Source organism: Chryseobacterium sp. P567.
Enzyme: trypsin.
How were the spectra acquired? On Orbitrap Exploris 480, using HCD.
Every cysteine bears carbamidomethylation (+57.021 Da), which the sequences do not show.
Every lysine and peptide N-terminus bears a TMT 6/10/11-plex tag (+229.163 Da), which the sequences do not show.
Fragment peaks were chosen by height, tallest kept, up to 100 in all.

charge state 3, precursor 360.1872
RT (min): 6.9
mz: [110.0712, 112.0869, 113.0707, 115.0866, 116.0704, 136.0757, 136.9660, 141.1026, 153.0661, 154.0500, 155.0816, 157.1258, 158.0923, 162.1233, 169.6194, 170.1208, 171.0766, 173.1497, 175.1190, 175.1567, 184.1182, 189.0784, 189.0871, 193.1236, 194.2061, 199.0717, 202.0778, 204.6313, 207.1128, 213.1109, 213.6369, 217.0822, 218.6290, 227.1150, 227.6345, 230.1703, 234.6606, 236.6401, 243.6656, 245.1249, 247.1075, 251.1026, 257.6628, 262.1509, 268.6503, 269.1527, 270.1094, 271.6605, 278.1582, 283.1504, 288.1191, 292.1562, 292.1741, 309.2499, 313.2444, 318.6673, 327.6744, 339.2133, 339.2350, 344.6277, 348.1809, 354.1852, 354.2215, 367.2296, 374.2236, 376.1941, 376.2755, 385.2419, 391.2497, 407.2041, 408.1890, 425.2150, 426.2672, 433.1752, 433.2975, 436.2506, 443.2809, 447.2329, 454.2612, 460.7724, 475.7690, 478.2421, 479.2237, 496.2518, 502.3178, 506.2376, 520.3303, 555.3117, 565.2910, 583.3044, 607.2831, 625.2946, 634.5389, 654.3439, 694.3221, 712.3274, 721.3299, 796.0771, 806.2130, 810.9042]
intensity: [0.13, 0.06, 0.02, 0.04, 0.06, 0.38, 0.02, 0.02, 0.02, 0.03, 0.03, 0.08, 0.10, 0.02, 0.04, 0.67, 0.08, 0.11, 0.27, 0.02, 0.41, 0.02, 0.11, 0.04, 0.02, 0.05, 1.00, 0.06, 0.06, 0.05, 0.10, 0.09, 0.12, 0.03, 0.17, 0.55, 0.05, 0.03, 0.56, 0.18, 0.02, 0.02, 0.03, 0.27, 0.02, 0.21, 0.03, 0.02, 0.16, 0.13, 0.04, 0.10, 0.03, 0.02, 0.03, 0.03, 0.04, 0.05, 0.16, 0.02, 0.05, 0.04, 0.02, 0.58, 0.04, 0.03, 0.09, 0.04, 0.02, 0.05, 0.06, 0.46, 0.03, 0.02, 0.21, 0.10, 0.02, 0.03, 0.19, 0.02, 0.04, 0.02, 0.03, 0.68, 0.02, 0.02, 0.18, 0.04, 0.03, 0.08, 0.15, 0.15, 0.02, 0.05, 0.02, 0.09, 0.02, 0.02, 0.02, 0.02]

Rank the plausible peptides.
HSEAYSR
Est. probability: 0.99

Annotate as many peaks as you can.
{"y1": 175.1190, "y2": 262.1509, "y3": 425.2150, "y3²⁺": 213.1109, "y4": 496.2518, "y5": 625.2946, "y6": 712.3274, "b1": 367.2296, "b1²⁺": 184.1182, "b2": 454.2612, "b2²⁺": 227.6345, "b3": 583.3044, "b3²⁺": 292.1562, "b4": 654.3439, "b4²⁺": 327.6744, "y1-NH3": 158.0923, "y2-NH3": 245.1249, "y3-H2O": 407.2041, "y3-NH3": 408.1890, "y4-H2O": 478.2421, "y4-NH3": 479.2237, "y5-H2O": 607.2831, "y6-H2O": 694.3221, "b2-H2O": 436.2506, "b2-H2O²⁺": 218.6290, "b3-H2O": 565.2910, "b3-H2O²⁺": 283.1504, "b4-H2O²⁺": 318.6673, "a1": 339.2350, "a2": 426.2672, "a3": 555.3117, "prec-H2O³⁺": 354.1852, "int SE-CO": 189.0871, "int SE-H2O": 199.0717, "int SE": 217.0822, "int YS": 251.1026, "int SEA-H2O": 270.1094, "int SEA": 288.1191, "Imm-H": 110.0712, "Imm-R-NH3": 112.0869, "Imm-Y": 136.0757, "tag ion": 230.1703}

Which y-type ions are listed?
y1, y2, y3, y4, y5 and y6.